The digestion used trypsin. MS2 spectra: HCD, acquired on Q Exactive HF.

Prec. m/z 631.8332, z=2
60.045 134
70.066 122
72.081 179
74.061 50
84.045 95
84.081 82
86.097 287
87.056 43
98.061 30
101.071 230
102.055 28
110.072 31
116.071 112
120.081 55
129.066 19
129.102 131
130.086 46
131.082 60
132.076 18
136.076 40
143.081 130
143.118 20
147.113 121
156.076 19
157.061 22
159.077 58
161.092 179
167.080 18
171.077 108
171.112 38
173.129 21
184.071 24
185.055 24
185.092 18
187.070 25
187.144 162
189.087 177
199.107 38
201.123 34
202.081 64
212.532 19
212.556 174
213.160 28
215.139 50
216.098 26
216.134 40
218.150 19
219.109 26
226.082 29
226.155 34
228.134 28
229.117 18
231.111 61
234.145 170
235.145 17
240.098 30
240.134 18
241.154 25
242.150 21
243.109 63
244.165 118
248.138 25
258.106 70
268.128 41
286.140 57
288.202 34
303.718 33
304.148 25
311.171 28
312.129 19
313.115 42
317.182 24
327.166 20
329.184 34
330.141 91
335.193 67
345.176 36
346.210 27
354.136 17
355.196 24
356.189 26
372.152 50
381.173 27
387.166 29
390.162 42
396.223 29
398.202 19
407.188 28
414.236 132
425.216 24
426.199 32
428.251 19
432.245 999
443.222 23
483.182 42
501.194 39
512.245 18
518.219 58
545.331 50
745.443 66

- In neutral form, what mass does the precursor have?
  Neutral mass = 2 × (m/z − 1.00728) = 1261.652 Da.

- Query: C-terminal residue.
  Lysine, K.

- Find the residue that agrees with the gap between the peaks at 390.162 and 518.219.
  It works out to 128.057, which fits glutamine (Q) (residue mass 128.059).

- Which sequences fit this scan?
  - STSNQISIPTSK | 0.99

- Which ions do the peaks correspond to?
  {"432.245": "y4", "86.097": "imm L/I", "101.071": "imm Q", "161.092": "a2", "189.087": "b2", "234.145": "y2", "60.045": "a1", "414.236": "y4-H2O", "129.102": "y1-H2O", "70.066": "imm P", "147.113": "y1", "171.077": "b2-H2O", "84.045": "imm Q-NH3", "330.141": "internal SNQ", "84.081": "imm K-NH3", "258.106": "b3-H2O", "335.193": "y3", "745.443": "y7", "202.081": "internal SN", "243.109": "internal NQ", "518.219": "b5", "286.140": "internal PTS", "74.061": "imm T", "372.152": "b4-H2O", "545.331": "y5", "130.086": "y1-NH3", "87.056": "imm N", "390.162": "b4", "268.128": "internal PTS-H2O", "216.134": "y2-H2O", "501.194": "b5-NH3", "199.107": "internal PT", "171.112": "internal PT-CO", "329.184": "internal QIS", "201.123": "internal IS", "311.171": "internal QIS-H2O", "317.182": "y3-H2O", "184.071": "internal SN-H2O", "443.222": "internal SNQI", "242.150": "internal QI", "173.129": "internal IS-CO", "428.251": "y8-H2O 2+", "312.129": "internal SNQ-H2O"}

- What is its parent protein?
  Gram-positive cocci surface proteins LPxTG domain-containing protein (R53137_KAKDMLNK_01483, A0ABM9N162), residues 211 to 222.